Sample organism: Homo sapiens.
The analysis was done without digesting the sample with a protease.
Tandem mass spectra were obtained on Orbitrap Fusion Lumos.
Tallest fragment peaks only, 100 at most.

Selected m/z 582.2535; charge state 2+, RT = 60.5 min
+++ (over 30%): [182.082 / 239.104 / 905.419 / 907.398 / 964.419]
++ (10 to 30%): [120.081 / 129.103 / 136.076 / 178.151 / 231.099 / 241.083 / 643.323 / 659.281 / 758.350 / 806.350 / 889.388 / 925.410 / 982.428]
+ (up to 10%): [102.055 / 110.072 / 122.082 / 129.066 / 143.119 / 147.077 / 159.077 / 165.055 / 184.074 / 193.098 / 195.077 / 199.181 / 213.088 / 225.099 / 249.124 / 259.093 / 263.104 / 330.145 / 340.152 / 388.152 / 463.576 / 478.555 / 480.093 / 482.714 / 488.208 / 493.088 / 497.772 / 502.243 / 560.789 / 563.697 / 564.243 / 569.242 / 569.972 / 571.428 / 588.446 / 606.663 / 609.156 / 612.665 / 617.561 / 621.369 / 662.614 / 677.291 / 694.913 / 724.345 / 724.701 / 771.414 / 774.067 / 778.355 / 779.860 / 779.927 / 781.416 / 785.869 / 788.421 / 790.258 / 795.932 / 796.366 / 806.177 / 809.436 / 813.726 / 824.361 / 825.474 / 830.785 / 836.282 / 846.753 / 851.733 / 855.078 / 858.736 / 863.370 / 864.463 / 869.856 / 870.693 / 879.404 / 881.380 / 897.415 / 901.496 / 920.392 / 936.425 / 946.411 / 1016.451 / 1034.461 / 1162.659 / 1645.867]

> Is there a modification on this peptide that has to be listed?
No modification to report.

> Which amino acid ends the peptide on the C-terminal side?
Y (tyrosine).

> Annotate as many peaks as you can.
ion	m/z
y1	182.082
y2	239.104
y3	340.152
y5	643.323
y6	758.350
y7	905.419
y8	1034.461
b2	259.093
b5	677.291
b6	824.361
b7	925.410
b8	982.428
y8-H2O	1016.451
b2-H2O	241.083
b3-H2O	388.152
b5-H2O	659.281
b5-H2O^2+	330.145
b6-H2O	806.350
b7-H2O	907.398
b8-H2O	964.419
b8-H2O^2+	482.714
a1	102.055
a2	231.099
a6	796.366
a7	897.415
internal-TG	159.077
internal-FT	249.124
internal-FD	263.104
imm(F)	120.081
imm(Y)	136.076

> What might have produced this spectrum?
  EEFDRFTGY | almost certain

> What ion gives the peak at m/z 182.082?
At m/z 182.082 the ion is y1, which denotes the last residue (Y), charge 1+.

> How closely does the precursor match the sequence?
Expected m/z 582.2538; deviation -0.6 ppm.

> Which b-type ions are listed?
b2, b5, b6, b7 and b8.

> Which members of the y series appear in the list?
y1, y2, y3, y5, y6, y7 and y8.